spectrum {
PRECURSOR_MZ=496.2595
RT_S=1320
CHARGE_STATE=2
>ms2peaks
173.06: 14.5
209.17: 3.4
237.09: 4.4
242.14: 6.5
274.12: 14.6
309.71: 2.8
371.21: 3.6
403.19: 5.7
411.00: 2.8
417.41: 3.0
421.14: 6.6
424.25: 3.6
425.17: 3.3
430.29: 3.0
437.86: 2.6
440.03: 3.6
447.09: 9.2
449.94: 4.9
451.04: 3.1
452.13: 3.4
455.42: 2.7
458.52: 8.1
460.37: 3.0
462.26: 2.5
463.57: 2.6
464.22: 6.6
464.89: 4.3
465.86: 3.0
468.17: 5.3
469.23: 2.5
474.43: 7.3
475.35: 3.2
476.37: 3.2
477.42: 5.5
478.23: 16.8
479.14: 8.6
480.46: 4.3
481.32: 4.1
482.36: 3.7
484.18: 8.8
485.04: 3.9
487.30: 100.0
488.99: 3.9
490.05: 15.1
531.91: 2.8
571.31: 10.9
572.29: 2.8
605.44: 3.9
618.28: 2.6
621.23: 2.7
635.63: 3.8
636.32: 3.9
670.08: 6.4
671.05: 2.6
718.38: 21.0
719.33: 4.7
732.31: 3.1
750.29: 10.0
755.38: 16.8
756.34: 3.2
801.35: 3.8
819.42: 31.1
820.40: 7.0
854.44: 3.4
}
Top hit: LKESLM[+15.9949]TPG
Probability: 99%
Mods: oxidation on M6 | Mass error: -1.1 ppm | Intensity explained: 52% | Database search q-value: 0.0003 | Order taken from the database: L1-K2, S4-L5, P8-G9
Peaks accounted for:
173.06 → y(2)
242.14 → b(2)
274.12 → y(3)
371.21 → b(3)
403.19 → y(4)-18
421.14 → y(4)
430.29 → a(4)
487.30 → p-18^2+
571.31 → b(5)
572.29 → b(5) M+1
621.23 → y(6)
718.38 → b(6)
719.33 → b(6) M+1
732.31 → y(7)-18
750.29 → y(7)
801.35 → b(7)-18
819.42 → b(7)
820.40 → b(7) M+1

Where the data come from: Experimental condition: run type: standard; material: synthetic tryptic peptide pool. Note that the data were acquired on Orbitrap Fusion ETD with CID fragmentation. Fragment m/z values are accurate only to about 0.5. No biological sample was used; the peptides were synthesised.